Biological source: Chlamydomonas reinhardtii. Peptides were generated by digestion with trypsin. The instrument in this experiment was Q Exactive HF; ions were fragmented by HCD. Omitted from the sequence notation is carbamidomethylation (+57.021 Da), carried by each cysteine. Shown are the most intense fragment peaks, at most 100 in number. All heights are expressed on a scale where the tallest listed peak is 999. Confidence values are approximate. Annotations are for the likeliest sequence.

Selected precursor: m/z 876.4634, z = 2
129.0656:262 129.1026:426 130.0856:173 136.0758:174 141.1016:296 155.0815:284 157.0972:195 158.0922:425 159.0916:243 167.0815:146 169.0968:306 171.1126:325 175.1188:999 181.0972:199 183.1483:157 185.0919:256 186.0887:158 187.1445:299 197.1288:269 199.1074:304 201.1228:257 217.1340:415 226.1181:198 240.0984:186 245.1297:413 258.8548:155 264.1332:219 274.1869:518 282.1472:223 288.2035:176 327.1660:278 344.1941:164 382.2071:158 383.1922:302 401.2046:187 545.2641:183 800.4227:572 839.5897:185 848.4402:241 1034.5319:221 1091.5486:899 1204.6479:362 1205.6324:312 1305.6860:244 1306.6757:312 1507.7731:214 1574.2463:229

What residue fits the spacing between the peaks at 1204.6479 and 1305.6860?
Taking the difference yields 101.0381, in agreement with threonine (T), residue mass 101.0477.

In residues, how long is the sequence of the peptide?
Residue count: 16.

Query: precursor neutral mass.
Neutral mass: 1750.912 Da; formula: (m/z − 1.00728) × 2.

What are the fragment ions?
175.1188 (y1) | 274.1869 (y2) | 800.4227 (y7) | 1034.5319 (y9) | 1091.5486 (y10) | 1204.6479 (y11) | 1305.6860 (y12) | 1507.7731 (y14) | 245.1297 (b2) | 158.0922 (y1-NH3) | 217.1340 (a2) | 327.1660 (internal-PQT) | 401.2046 (internal-PTTT)

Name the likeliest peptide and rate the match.
FPTTTIGSFPQTAEVR [confident, 99%]

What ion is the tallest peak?
m/z 175.1188 is assigned as y1, that is, the last residue (R), charge 1+.